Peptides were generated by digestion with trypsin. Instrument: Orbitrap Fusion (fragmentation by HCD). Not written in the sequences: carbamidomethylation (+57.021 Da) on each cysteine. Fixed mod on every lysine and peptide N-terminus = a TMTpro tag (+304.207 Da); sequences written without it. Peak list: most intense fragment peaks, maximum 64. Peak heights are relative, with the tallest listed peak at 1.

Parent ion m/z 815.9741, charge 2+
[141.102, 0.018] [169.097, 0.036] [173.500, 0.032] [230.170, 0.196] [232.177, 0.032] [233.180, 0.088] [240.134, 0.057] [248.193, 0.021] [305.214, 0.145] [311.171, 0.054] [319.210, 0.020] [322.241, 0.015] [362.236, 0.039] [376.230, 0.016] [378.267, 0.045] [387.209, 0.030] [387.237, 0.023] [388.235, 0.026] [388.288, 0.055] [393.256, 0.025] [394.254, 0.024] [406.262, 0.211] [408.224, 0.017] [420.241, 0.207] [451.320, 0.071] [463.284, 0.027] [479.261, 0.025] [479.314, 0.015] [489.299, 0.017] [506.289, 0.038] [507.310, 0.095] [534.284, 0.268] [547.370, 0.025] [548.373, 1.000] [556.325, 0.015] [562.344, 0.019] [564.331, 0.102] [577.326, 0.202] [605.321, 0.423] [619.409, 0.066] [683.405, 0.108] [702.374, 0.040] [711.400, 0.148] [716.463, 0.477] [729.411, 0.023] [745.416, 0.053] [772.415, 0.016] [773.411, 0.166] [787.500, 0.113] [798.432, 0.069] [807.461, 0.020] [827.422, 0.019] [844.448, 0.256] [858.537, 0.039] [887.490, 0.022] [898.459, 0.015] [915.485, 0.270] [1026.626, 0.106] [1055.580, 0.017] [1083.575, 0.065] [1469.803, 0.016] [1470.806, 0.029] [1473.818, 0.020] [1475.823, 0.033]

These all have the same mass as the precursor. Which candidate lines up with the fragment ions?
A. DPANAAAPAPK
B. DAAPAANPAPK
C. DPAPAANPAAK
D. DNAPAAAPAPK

D = DNAPAAAPAPK. Matched b and y ions by option: 13 for A, 7 for B, 2 for C and 16 for D.

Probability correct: 99%
Peak labels:
| m/z | ion |
|---|---|
| 141.102 | int AP-CO |
| 169.097 | int AP |
| 240.134 | int APA |
| 305.214 | cleaved tag |
| 311.171 | int APAA |
| 394.254 | y(5)++ |
| 408.224 | int PAAAP |
| 420.241 | b(1) |
| 451.320 | y(1) |
| 479.261 | int PAAAPA |
| 506.289 | a(2) |
| 534.284 | b(2) |
| 548.373 | y(2) |
| 577.326 | a(3) |
| 605.321 | b(3) |
| 619.409 | y(3) |
| 702.374 | b(4) |
| 716.463 | y(4) |
| 745.416 | a(5) |
| 773.411 | b(5) |
| 787.500 | y(5) |
| 807.461 | precursor-NH3++ |
| 827.422 | b(6)-NH3 |
| 844.448 | b(6) |
| 858.537 | y(6) |
| 887.490 | a(7) |
| 898.459 | b(7)-NH3 |
| 915.485 | b(7) |
| 1026.626 | y(8) |
| 1055.580 | a(9) |
| 1083.575 | b(9) |